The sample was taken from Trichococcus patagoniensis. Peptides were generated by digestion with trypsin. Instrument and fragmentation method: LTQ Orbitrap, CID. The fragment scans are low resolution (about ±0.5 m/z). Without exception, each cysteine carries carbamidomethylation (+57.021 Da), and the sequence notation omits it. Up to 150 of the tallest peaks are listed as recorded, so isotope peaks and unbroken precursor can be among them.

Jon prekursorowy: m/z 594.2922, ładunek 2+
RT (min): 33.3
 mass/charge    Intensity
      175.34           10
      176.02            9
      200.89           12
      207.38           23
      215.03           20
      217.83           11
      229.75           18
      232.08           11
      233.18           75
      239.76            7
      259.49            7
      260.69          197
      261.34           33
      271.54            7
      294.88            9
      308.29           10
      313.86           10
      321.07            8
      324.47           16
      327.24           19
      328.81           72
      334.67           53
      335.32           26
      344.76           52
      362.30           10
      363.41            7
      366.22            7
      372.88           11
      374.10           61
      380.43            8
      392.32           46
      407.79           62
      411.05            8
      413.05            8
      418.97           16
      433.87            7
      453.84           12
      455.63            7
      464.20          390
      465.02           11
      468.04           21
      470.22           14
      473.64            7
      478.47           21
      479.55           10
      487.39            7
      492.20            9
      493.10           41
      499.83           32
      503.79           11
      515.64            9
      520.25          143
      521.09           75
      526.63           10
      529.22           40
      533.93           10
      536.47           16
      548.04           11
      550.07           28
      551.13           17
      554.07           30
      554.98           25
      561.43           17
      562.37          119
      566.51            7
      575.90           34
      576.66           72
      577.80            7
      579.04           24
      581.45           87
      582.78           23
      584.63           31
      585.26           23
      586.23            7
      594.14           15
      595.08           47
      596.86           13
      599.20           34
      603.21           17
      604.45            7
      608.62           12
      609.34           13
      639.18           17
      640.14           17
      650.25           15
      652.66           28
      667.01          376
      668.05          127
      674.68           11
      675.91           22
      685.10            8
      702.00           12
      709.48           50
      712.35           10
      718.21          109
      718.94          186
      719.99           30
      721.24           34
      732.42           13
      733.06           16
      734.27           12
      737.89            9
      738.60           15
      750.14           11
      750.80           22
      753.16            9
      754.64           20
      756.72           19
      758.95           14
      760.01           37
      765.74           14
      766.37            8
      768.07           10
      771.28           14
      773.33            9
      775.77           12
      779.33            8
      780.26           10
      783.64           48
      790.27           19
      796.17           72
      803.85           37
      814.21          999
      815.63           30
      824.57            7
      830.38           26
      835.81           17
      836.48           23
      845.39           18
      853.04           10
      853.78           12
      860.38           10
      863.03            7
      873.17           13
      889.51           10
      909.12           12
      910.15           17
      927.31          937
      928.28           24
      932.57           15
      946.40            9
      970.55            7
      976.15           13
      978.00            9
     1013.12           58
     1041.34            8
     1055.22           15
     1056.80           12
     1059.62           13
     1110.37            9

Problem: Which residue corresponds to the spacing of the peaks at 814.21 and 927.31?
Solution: Gap 113.10: leucine or isoleucine (L/I), residue mass 113.08.

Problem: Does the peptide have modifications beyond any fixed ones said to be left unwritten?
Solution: Yes, as follows: oxidation on M5.

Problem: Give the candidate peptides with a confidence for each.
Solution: FIIFM(ox)QGCR - secure

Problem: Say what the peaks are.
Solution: 260.69: y(4)²⁺ or b(2) | 464.20: y(7)²⁺ | 493.10: a(4) | 520.25: y(4) | 667.01: y(5) | 796.17: b(6) | 814.21: y(6) | 927.31: y(7) | 928.28: y(7) M+1 | 1013.12: b(8)

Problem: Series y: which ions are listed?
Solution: y4, y5, y6 and y7.

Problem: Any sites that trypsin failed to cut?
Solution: Count: 0.